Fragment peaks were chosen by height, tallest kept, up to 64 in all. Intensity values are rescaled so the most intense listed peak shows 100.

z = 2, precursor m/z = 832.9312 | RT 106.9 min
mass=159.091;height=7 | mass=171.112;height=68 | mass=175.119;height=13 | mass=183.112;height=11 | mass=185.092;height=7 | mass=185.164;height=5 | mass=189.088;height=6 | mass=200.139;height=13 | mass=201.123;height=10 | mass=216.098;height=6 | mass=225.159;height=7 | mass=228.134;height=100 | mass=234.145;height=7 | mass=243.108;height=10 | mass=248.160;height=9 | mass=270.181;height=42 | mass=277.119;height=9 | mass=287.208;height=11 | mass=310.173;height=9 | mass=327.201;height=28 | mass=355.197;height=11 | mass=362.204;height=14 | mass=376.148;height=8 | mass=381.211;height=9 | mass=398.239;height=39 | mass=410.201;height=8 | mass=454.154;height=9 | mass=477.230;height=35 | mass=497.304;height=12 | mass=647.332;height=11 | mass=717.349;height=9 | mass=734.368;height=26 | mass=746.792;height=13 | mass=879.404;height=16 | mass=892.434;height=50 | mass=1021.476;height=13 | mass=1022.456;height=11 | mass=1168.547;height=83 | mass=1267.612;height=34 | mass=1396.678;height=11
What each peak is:
248.160,y2
362.204,y3
477.230,y4
647.332,y6
734.368,y7
892.434,y9
1021.476,y10
1168.547,y11
1267.612,y12
171.112,b2
270.181,b3
398.239,b4
497.304,b5
381.211,b4-NH3
189.088,internal-TS
200.139,internal-VQ-CO
216.098,internal-NT
228.134,internal-VQ
277.119,internal-FE
327.201,internal-VVQ
Call: AVVQVFEGTSGIDNTK
Certainty: 99%
Also possible: none found
Mods: none
Chemical formula: C72H117N19O26
Error: +3.7 ppm
Cleavages seen: 11 of 15

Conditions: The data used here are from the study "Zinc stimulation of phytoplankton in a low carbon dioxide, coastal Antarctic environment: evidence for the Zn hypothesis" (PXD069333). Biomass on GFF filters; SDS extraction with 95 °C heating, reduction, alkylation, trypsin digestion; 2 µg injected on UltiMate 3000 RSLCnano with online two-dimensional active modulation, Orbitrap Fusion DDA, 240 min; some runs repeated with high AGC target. Peptides were generated by digestion with trypsin. The instrument in this experiment was Orbitrap Fusion.